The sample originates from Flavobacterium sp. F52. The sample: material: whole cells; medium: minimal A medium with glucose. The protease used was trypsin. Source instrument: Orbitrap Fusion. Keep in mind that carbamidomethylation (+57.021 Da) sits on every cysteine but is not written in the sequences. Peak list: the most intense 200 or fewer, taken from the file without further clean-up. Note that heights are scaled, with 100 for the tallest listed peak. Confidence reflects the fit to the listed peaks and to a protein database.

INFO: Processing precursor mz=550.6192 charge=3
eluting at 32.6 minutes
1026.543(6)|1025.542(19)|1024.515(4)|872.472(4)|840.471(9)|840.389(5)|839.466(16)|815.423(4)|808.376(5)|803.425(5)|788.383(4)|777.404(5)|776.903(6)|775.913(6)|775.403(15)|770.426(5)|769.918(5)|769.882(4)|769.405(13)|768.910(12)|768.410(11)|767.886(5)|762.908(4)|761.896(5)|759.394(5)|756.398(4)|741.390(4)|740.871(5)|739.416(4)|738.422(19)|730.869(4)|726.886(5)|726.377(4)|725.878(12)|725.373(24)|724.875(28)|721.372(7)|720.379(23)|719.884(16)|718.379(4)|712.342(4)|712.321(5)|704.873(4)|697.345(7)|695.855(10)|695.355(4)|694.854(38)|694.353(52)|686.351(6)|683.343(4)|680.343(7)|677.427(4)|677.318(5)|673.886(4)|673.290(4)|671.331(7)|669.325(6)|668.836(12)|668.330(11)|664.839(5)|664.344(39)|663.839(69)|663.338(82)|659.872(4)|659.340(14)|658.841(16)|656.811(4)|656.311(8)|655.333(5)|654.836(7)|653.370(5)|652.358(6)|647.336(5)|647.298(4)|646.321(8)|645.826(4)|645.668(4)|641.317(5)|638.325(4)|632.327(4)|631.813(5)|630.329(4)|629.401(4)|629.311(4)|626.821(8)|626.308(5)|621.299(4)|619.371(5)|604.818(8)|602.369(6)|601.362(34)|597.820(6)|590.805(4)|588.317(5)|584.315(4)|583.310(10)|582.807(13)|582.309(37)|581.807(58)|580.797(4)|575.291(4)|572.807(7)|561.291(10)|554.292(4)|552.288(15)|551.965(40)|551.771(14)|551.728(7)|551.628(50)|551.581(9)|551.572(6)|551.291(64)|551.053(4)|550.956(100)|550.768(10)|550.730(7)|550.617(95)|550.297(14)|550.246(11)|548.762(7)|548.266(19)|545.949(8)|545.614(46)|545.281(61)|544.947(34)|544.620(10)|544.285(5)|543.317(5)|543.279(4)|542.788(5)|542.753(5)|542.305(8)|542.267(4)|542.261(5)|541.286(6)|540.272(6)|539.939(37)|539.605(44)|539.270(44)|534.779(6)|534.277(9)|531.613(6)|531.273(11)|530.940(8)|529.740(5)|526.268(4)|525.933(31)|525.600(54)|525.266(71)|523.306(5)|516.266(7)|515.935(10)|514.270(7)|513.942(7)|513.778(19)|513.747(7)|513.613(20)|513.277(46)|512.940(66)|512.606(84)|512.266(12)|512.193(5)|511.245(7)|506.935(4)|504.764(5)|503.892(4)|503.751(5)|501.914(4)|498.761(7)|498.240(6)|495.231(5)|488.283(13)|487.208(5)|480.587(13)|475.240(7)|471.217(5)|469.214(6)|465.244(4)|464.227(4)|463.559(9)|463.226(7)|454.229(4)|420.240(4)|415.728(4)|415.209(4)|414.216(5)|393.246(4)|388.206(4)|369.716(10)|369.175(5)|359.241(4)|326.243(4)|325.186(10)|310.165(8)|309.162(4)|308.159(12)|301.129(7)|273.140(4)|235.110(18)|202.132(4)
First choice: NPLYHWTHLELAR, 99%
Mods: none | Calculated mass: 1648.8474 Da | Matched intensity: 53% | Backbone bonds with an ion: 10 of 12
Peak annotations: 359.24 -> y3, 488.28 -> y4, 601.36 -> y5, 738.42 -> y6, 369.72 -> y6++, 839.47 -> y7, 420.24 -> y7++, 1025.54 -> y8, 581.81 -> y9++, 663.34 -> y10++, 719.88 -> y11++, 768.41 -> y12++, 512.61 -> y12+++, 325.19 -> b3, 646.32 -> b10++, 504.76 -> y8-NH3++, 572.81 -> y9-H2O++, 654.84 -> y10-NH3++, 759.39 -> y12-H2O++, 308.16 -> b3-NH3, 471.22 -> b4-NH3, 694.35 -> b11-NH3++, 544.62 -> parent-H2O+++, 544.95 -> parent-NH3+++, 550.62 -> parent+++, 487.21 -> int(YHW), 697.35 -> int(PLYHW), 309.16 -> b3-NH3 13C, 512.94 -> y12+++ 13C, 513.28 -> y12+++ 13C2, 513.61 -> y12+++ 13C3, 545.28 -> parent-NH3+++ 13C, 545.61 -> parent-NH3+++ 13C2, 545.95 -> parent-NH3+++ 13C3, 550.96 -> parent+++ 13C, 551.29 -> parent+++ 13C2, 551.63 -> parent+++ 13C3, 582.31 -> y9++ 13C, 582.81 -> y9++ 13C2, 583.31 -> y9++ 13C3, 602.37 -> y5 13C, 655.33 -> y10-NH3++ 13C, 663.84 -> y10++ 13C, 664.34 -> y10++ 13C2, 664.84 -> y10++ 13C3, 694.85 -> b11-NH3++ 13C, 695.36 -> b11-NH3++ 13C2, 720.38 -> y11++ 13C, 768.91 -> y12++ 13C, 769.41 -> y12++ 13C2, 840.47 -> y7 13C, 1026.54 -> y8 13C